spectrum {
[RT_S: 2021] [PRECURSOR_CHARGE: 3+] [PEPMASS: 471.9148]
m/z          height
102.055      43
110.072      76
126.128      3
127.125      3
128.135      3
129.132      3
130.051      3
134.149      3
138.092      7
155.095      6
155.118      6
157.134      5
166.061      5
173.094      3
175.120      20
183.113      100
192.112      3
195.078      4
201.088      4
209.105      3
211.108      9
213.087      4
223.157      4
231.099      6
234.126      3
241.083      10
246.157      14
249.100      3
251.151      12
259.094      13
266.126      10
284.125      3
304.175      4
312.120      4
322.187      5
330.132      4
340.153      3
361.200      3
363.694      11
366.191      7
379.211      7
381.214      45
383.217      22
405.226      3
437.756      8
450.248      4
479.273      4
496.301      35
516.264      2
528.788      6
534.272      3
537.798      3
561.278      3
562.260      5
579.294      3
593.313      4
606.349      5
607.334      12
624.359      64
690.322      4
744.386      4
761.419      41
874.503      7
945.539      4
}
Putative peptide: Q(-nh3)VEEALHQLHAR
Posterior probability: 70%
Other candidates: anything else (30%)
Neutral mass: 1412.723 Da
Ion assignments: y1+ 175.120 | y2+ 246.157 | y3+ 383.217 | y3++ 192.112 | y4+ 496.301 | y5+ 624.359 | y6+ 761.419 | y6++ 381.214 | y7+ 874.503 | y7++ 437.756 | y8+ 945.539 | y9++ 537.798 | b2+ 211.108 | b3+ 340.153 | b9++ 516.264 | y3-NH3+ 366.191 | y4-NH3+ 479.273 | y5-NH3+ 607.334 | y6-NH3+ 744.386 | y9-H2O++ 528.788 | y10-H2O++ 593.313 | a2+ 183.113 | int(EA-CO) 173.094 | int(EA) 201.088 | int(HA) 209.105 | int(LH-CO) 223.157 | int(EE-CO) 231.099 | int(EE-H2O) 241.083 | int(LH) 251.151 | int(EE) 259.094 | int(HQ) 266.126 | int(EEA-H2O) 312.120 | int(ALH) 322.187 | int(EEA) 330.132 | int(LHQ) 379.211 | int(ALHQ) 450.248 | imm. E 102.055 | imm. H 110.072

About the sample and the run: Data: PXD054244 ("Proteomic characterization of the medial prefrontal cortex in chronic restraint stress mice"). In terms of species, the sample is from Mus musculus. Sample details: material: medial prefrontal cortex. The enzyme used for digestion was trypsin. The measurements were made on Orbitrap Fusion Lumos.